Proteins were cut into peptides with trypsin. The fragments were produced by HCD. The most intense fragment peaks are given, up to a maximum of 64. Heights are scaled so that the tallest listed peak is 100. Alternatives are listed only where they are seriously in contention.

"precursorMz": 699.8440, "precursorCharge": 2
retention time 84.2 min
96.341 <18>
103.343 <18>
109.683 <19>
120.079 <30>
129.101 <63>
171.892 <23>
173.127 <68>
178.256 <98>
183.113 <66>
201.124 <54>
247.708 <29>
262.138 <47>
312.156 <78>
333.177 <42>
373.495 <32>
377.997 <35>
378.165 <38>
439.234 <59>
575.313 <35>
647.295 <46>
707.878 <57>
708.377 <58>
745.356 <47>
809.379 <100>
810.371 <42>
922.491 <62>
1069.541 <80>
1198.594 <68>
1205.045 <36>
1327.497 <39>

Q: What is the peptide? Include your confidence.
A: VTEFLSM[Oxidation]ELAKD, near certain

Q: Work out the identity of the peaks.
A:
* 120.079 = immonium F
* 173.127 = a2
* 183.113 = b2-18
* 201.124 = b2
* 262.138 = y2
* 312.156 = b3-18
* 333.177 = y3
* 378.165 = int. TEF
* 575.313 = y5
* 809.379 = y7
* 1069.541 = y9
* 1198.594 = y10